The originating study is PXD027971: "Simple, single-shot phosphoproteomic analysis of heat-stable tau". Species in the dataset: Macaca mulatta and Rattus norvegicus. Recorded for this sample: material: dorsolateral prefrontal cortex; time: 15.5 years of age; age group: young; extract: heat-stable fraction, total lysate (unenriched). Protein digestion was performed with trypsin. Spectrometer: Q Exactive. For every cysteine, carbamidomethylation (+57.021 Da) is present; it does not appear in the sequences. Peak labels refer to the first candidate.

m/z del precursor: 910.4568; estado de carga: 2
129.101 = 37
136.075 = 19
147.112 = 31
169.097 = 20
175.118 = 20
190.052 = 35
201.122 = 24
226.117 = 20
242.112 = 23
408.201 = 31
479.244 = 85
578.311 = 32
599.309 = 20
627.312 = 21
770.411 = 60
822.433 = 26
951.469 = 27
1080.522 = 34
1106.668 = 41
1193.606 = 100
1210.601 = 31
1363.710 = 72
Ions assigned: {"y1": 147.112, "y4": 408.201, "y5": 479.244, "y6": 578.311, "y8": 822.433, "y9": 951.469, "y10": 1080.522, "y11": 1193.606, "y13": 1363.710, "b3": 242.112, "b7": 627.312, "y1-H2O": 129.101, "a7": 599.309}
Interpretation: PSGSQGLLEEMLVASSSK, confident, 99%
PTMs: none; Calculated monoisotopic mass: 1818.9033 Da; Matched intensity: 67%; Backbone bonds with an ion: 10 of 17; Order not fixed by the main ion series: P1-G3, S4-Q5, G6-L7, M11-L12